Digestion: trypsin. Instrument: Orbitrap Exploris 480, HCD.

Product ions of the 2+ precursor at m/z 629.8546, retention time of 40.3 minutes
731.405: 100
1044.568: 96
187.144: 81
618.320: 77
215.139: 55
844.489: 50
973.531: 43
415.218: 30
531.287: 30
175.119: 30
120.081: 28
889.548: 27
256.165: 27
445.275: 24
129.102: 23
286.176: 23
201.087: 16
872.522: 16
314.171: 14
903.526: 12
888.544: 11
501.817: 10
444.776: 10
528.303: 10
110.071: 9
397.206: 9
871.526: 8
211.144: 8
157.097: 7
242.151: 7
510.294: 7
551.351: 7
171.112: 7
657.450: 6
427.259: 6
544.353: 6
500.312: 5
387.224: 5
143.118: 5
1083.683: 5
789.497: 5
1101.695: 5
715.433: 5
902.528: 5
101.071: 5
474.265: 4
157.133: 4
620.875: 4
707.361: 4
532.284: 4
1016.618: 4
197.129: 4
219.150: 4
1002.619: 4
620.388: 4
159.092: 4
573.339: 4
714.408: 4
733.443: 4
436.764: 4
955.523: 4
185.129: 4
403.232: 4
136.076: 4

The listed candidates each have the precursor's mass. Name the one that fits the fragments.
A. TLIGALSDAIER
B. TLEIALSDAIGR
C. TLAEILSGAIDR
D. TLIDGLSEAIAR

Candidate C.

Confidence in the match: 0.99
Annotation: 731.405 is y7 | 1044.568 is y10 | 187.144 is a2 | 618.320 is y6 | 215.139 is b2 | 844.489 is y8 | 973.531 is y9 | 415.218 is b4 | 531.287 is y5 | 175.119 is y1 | 286.176 is b3 | 201.087 is int(AE) | 314.171 is int(LAE) | 528.303 is b5 | 397.206 is b4-H2O | 242.151 is int(GAI) | 510.294 is b5-H2O | 427.259 is int(LAEI) | 387.224 is a4 | 474.265 is y4 | 157.133 is int(LA-CO) | 197.129 is b2-H2O | 955.523 is y9-H2O | 185.129 is int(LA) | 403.232 is y3